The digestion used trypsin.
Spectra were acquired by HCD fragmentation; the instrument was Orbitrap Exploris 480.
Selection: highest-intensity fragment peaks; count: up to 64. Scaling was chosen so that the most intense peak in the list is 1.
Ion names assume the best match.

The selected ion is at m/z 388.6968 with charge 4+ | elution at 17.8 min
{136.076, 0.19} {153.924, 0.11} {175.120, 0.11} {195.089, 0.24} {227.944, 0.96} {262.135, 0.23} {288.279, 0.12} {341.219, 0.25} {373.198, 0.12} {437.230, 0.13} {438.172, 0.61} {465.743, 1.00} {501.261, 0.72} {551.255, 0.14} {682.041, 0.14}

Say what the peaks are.
175.120 (y(1)) | 373.198 (y(6)^2) | 437.230 (y(7)^2) | 465.743 (y(8)^2) | 501.261 (y(9)^2) | 195.089 (b(2)) | 438.172 (b(4)) | 551.255 (b(5))

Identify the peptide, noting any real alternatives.
GHQDLAGQRDELGR (prob. 0.99)

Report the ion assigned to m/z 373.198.
At m/z 373.198 the ion is y(6)^2, which denotes the last 6 residues (RDELGR), charge 2+.

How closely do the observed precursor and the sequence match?
Taking 388.6960 as the calculated m/z, the error equals +2.0 ppm.

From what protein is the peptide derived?
Cytoskeleton-associated protein 4 (Ckap4, A0AAX6P792, Heterocephalus glaber), residues 353 to 366.